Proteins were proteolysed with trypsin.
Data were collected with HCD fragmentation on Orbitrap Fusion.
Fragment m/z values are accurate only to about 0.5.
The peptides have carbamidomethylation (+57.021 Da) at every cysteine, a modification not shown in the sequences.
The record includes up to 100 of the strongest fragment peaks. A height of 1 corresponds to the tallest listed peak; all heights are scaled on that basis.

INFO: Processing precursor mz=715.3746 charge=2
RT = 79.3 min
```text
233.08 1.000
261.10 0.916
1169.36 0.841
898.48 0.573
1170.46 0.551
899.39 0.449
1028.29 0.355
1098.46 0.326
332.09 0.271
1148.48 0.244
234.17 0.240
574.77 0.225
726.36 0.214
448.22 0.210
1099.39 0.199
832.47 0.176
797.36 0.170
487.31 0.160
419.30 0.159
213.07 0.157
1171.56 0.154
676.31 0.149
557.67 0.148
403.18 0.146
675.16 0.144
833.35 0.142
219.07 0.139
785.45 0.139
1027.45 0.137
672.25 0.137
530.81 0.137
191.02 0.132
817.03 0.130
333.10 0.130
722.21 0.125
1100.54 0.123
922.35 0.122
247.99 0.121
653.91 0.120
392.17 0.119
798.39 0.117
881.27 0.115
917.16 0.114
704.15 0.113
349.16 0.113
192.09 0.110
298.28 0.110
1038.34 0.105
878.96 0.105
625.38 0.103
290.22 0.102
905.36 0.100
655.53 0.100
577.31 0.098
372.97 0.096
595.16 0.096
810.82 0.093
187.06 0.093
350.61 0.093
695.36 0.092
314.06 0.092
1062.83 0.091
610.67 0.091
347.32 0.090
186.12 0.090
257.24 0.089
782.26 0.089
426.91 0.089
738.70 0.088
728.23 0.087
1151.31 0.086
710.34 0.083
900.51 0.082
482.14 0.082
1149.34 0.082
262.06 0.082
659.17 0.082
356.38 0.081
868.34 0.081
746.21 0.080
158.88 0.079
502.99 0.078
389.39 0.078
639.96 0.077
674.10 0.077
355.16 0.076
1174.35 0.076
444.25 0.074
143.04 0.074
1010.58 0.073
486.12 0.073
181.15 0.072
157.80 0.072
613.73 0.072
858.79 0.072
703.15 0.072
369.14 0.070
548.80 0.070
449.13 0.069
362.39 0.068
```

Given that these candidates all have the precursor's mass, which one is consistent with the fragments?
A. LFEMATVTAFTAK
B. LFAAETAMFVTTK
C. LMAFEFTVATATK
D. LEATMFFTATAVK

Best fit: B

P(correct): 99%
Annotated peaks:
m/z 233.08: a2
m/z 247.99: y2
m/z 261.10: b2
m/z 314.06: b3-18
m/z 332.09: b3 or y3-17
m/z 349.16: y3
m/z 403.18: b4
m/z 448.22: y4
m/z 449.13: y4+i
m/z 577.31: y5-18
m/z 595.16: y5
m/z 726.36: y6
m/z 797.36: y7
m/z 898.48: y8
m/z 1010.58: y9-17
m/z 1027.45: y9
m/z 1098.46: y10
m/z 1099.39: y10+i
m/z 1169.36: y11
m/z 1170.46: y11+i